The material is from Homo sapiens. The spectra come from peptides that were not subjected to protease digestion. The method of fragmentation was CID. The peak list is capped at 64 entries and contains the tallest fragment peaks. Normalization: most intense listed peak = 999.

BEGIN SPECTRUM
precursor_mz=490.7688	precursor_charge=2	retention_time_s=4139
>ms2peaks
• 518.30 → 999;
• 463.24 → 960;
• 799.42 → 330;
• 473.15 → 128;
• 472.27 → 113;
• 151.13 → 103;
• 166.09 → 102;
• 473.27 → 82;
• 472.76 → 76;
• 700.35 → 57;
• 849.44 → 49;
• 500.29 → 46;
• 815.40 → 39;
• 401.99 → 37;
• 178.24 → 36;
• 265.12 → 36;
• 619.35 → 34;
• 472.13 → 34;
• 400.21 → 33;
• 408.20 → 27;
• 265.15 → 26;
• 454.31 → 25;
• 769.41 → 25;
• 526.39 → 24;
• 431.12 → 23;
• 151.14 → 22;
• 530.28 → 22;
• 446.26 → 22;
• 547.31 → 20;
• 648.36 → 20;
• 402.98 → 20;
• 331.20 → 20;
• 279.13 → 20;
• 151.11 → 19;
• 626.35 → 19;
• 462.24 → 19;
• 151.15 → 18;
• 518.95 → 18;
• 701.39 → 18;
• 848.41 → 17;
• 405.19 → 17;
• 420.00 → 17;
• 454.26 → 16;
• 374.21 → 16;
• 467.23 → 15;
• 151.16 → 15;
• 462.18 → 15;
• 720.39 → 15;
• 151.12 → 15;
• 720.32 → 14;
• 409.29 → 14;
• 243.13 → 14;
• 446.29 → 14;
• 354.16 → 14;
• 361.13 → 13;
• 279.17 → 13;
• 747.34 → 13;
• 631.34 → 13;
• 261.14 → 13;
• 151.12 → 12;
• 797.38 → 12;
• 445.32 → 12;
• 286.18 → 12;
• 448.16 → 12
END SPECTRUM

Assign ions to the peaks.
[(243.13, "y2-H2O"), (261.14, "y2"), (463.24, "y4"), (500.29, "b5-H2O"), (518.30, "b5"), (619.35, "b6"), (720.39, "b7"), (849.44, "b8")]

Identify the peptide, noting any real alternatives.
FLTGVTTEL 98%

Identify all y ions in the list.
y2 and y4.